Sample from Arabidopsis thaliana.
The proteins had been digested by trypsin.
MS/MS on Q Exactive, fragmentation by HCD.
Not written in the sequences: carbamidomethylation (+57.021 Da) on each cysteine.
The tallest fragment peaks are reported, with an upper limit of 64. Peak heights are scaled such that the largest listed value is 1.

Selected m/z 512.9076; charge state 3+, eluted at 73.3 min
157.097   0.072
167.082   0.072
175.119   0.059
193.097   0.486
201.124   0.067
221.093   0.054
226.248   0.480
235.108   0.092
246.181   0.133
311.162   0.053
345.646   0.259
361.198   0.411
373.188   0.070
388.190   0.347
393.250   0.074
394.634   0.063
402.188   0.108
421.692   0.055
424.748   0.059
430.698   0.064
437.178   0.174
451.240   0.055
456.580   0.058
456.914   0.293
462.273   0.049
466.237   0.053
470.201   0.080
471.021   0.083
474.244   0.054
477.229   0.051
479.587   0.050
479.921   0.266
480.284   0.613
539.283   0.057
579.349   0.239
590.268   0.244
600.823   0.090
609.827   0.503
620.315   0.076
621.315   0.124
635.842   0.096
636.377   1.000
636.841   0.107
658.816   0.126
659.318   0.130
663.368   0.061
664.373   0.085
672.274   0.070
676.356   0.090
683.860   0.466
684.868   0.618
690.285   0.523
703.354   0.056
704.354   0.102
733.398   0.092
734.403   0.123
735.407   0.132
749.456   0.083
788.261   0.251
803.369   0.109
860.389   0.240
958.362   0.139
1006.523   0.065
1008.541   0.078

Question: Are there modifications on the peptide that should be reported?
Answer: Yes, namely phosphorylation on S3.

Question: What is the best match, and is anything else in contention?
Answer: GYS(ph)REDLGVSFVK
P(correct): 0.99
Close rivals: none close

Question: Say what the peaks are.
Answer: 157.097 [internal GV], 193.097 [a2], 221.093 [b2], 235.108 [internal SF], 246.181 [y2], 345.646 [b6-98^2], 393.250 [y3], 394.634 [b6^2], 402.188 [b7-98^2], 430.698 [b8-98^2], 462.273 [y4-18], 480.284 [y4], 579.349 [y5], 609.827 [y11-98^2], 636.377 [y6], 658.816 [y11^2], 659.318 [y11^2 13C], 690.285 [b6-98], 749.456 [y7], 788.261 [b6], 803.369 [b7-98], 860.389 [b8-98], 958.362 [b8]